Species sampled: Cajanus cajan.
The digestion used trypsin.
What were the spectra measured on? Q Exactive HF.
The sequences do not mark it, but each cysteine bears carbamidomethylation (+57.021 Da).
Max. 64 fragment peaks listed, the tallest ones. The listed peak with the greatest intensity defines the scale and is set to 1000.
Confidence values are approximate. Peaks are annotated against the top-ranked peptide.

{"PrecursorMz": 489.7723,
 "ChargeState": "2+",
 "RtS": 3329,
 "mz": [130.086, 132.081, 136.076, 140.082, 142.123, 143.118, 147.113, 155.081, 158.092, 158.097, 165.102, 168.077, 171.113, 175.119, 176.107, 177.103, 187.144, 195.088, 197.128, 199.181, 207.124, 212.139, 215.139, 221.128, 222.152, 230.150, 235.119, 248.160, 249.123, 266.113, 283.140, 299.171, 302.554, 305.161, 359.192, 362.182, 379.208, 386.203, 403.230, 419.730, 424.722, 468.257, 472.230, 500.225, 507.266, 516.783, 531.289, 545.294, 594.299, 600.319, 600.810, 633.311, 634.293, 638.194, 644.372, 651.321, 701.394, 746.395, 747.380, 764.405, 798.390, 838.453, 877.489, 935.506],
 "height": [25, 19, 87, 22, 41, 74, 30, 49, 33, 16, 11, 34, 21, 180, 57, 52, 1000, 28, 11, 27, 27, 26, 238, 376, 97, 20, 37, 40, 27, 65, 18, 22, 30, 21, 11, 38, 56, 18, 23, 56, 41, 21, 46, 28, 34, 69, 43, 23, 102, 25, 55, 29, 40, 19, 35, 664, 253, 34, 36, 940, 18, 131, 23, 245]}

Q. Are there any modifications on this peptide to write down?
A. Negative.

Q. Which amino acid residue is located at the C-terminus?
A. Arginine, written R.

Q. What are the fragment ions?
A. 187.144 -> a2; 764.405 -> y7; 651.321 -> y6; 215.139 -> b2; 175.119 -> y1; 594.299 -> y5; 143.118 -> internal LG-CO; 379.208 -> y3; 634.293 -> y6-NH3; 362.182 -> y3-NH3; 747.380 -> y7-NH3; 507.266 -> y4; 746.395 -> y7-H2O; 158.092 -> y1-NH3; 633.311 -> y6-H2O; 877.489 -> y8; 305.161 -> y2-NH3; 171.113 -> internal LG; 386.203 -> internal LGSQ; 197.128 -> b2-H2O

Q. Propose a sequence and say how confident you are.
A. TLLGSQGFR
How sure: 0.99
Probably mixed in: TFQGPPHGIQVER, 3+, precursor 489.26. Ions: 249.123 -> b2; 403.230 -> y3; 531.289 -> y4; 644.372 -> y5; 701.394 -> y6; 838.453 -> y7; 935.506 -> y8